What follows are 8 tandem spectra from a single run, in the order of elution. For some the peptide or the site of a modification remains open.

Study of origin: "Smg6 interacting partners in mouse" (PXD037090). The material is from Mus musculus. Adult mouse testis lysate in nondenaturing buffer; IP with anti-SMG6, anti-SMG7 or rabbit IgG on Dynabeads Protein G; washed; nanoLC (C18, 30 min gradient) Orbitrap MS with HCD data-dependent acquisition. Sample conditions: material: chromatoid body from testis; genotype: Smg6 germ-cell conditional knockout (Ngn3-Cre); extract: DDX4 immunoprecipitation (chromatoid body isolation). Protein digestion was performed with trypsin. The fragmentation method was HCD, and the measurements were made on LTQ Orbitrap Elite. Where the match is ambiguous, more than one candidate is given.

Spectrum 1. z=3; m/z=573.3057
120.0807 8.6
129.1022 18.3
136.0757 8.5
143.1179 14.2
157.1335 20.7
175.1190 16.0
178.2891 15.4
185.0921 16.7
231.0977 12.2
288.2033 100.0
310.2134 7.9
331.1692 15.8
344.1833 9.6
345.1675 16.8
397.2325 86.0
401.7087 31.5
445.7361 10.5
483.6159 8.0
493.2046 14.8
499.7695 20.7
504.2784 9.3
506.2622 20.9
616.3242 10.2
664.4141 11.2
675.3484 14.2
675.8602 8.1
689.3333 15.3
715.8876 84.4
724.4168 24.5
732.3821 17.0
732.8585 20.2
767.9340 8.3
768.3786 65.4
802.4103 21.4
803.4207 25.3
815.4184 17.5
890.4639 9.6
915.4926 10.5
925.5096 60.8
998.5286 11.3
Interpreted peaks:
- y1, 175.12
- y2, 288.20
- y6, 732.38
- y7, 803.42
- b6, 616.32
- b7++, 344.18
- b8, 815.42
Match: RSVMAAAQVAGLNC(cam)LR at M+1, near certain

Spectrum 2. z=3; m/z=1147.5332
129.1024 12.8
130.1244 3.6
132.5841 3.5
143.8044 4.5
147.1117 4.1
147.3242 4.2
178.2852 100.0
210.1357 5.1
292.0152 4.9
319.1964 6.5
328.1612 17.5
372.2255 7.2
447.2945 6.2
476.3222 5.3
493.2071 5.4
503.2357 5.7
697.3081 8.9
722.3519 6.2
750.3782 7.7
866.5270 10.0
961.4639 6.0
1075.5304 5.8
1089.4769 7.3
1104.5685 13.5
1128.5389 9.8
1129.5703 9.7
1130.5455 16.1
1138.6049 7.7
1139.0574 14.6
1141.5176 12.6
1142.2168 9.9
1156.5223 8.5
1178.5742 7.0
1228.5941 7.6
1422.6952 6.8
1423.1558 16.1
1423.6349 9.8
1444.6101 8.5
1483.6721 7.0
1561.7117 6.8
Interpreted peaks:
- y1, 147.11
- y3, 319.20
- y4, 447.29
- y6, 722.35
- y10, 1128.54
- y14++, 750.38
- b3, 328.16
- b6, 697.31
- b11, 1178.57
- b21++, 1156.52
- y1-H2O, 129.10
- precursor-NH3+++, 1141.52
- int. GSKV, 372.23
Match: AQQMHTGPVLDVC(cam)WSDDGSKVFTASC(cam)DKTAK at M+1, very likely

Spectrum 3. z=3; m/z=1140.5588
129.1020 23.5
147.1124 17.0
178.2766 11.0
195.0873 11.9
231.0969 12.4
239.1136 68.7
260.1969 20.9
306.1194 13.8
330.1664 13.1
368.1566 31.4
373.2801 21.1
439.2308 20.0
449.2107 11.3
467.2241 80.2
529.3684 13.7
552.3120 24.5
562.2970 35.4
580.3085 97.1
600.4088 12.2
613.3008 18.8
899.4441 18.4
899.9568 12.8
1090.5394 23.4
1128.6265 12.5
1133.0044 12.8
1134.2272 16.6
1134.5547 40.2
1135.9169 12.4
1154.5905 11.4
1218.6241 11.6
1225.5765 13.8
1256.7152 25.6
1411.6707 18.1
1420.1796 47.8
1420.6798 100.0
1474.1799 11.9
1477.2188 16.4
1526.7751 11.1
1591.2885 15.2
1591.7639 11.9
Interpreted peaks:
- y1, 147.11
- y2, 260.20
- y3, 373.28
- y5, 529.37
- y6, 600.41
- y14, 1256.72
- y29++, 1420.18
- b2, 239.11
- b3, 368.16
- b4, 467.22
- b5, 580.31
- y1-H2O, 129.10
- y29-NH3++, 1411.67
- b4-H2O, 449.21
- b5-H2O, 562.30
- a4, 439.23
- a5, 552.31
- precursor-H2O+++, 1134.23
- precursor-NH3+++, 1134.55
- int. HG, 195.09
- int. TE, 231.10
- int. TEV, 330.17
- y29++ isotope, 1420.68
Match: HTEVLPAEEENDSLGTESSHGAGALESAAGVLIK at M+1, likely; else HTEVLPAEEEN(deam)DSLGTESSHGAGALESAAGVLIK, long shot
A deamidated peptide is hard to tell from a heavier isotope of the unmodified one.

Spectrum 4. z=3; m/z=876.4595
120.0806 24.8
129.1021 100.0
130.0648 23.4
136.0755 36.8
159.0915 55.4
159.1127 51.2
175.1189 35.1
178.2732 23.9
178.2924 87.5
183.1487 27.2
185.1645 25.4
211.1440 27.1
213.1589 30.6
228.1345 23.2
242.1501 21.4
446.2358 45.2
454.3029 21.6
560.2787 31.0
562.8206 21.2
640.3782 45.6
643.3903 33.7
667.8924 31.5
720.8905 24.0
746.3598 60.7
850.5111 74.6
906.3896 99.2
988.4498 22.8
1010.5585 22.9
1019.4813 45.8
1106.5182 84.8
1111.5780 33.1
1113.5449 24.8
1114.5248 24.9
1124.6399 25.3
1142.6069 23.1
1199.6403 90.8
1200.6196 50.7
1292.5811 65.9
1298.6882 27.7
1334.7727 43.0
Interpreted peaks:
- y1, 175.12
- y4, 446.24
- y5, 560.28
- y6, 746.36
- y7, 906.39
- y8, 1019.48
- y9, 1106.52
- y10, 1292.58
- b11, 1124.64
- b11++, 562.82
- b13, 1334.77
- b13++, 667.89
- b2-NH3, 211.14
- imm. W, 159.09
Match: VKIERPGGSLSPIWSIC(cam)WNPSSR at M+1, very likely

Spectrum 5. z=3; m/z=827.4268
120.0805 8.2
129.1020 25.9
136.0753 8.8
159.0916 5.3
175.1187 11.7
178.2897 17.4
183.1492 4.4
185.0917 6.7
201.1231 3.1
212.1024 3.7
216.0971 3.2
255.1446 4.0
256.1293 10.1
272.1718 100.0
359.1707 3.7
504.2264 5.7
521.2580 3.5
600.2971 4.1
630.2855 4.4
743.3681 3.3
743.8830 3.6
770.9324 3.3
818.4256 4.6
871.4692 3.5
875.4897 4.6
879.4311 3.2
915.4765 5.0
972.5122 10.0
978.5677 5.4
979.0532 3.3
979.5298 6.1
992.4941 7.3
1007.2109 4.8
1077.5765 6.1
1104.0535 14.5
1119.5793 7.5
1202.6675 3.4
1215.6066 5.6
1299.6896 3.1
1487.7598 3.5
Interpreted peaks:
- y1, 175.12
- y2, 272.17
- y5, 630.29
- y6, 743.37
- y7, 871.47
- y12++, 743.88
- b4, 521.26
- b7, 879.43
- b8, 992.49
- b18++, 1104.05
- y2-NH3, 255.14
- b4-NH3, 504.23
- b5-H2O, 600.30
- int. NP, 212.10
- int. NPF, 359.17
- imm. F, 120.08
- imm. Y, 136.08
Match: KFMNPFNLPNLYQKLENDPR at M+2, very likely

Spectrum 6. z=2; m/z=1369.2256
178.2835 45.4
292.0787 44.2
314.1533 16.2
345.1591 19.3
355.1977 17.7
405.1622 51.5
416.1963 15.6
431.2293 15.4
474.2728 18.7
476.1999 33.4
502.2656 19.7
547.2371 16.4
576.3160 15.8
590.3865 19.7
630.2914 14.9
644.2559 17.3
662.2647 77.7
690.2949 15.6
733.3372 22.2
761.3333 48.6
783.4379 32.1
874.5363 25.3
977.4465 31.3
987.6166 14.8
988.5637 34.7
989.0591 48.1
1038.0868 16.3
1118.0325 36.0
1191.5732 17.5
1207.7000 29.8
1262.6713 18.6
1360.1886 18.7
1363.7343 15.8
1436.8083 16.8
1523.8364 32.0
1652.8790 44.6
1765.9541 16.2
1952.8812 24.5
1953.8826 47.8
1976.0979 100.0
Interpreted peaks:
- y5, 590.39
- y8, 874.54
- y9, 987.62
- y11, 1207.70
- y14, 1436.81
- y15, 1523.84
- y16, 1652.88
- y17, 1765.95
- y19, 1976.10
- y19++, 988.56
- y20++, 1038.09
- b2, 292.08
- b3, 405.16
- b4, 476.20
- b5, 547.24
- b6, 662.26
- b7, 761.33
- b6-H2O, 644.26
- a7, 733.34
- precursor-NH3++, 1360.19
- int. C(cam)LA, 345.16
- int. C(cam)LAA, 416.20
- y19++ isotope, 989.06
Match: MC(cam)LAADVPLIESGTAGYLGQVTTIKK at M+1, near certain

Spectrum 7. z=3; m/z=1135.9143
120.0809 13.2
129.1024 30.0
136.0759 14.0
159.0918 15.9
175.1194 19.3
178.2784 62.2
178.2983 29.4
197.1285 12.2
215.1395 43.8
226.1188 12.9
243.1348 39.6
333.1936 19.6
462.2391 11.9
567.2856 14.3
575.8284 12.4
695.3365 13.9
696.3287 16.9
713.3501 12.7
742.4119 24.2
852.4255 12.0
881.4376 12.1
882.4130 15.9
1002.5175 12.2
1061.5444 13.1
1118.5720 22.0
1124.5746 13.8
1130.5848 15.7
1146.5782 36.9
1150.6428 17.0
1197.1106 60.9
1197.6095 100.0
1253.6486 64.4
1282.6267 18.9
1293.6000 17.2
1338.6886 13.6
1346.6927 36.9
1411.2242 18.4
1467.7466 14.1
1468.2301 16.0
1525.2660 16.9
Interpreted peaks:
- y2, 333.19
- y3, 462.24
- y6, 852.43
- y20++, 1146.58
- y21++, 1197.11
- y22++, 1253.65
- y23++, 1346.69
- y25++, 1467.75
- y26++, 1525.27
- b2, 243.13
- b6, 713.35
- y1-H2O, 129.10
- b5-H2O, 567.29
- b6-H2O, 695.34
- b6-NH3, 696.33
- b7-H2O, 881.44
- b7-NH3, 882.41
- a2, 215.14
- imm. W, 159.09
- y21++ isotope, 1197.61
Match: ELLDNQWLTGNTLSSARPTNVLEMMKEWK at M+1, very likely

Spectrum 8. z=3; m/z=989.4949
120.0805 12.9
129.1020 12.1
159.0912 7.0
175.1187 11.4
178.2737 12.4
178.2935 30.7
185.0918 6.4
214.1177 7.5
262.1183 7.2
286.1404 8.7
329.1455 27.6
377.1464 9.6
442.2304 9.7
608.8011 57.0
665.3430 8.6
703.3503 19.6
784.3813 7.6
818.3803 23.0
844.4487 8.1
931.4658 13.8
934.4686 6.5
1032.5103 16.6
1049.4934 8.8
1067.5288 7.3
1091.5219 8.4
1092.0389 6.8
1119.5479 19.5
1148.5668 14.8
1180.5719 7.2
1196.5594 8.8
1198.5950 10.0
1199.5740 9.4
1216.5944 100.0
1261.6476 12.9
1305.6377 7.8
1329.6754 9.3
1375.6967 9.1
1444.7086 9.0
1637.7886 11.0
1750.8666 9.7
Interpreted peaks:
- y1, 175.12
- y5, 703.35
- y6, 818.38
- y7, 931.47
- y8, 1032.51
- y9, 1119.55
- y10, 1216.59
- y10++, 608.80
- y11, 1329.68
- y11++, 665.34
- y12, 1444.71
- y18++, 1092.04
- y20++, 1198.60
- b2, 214.12
- b3, 329.15
- b4, 442.23
- b7, 784.38
- b9, 1049.49
- b10, 1148.57
- b11, 1261.65
- b12, 1375.70
- b14, 1637.79
- b15, 1750.87
- y10-NH3, 1199.57
- int. PS, 185.09
- int. NF, 262.12
- int. PST, 286.14
- int. NFD, 377.15
- imm. F, 120.08
Match: (carb)-GLDIENVQHVINFDLPSTIDEYVHR, very likely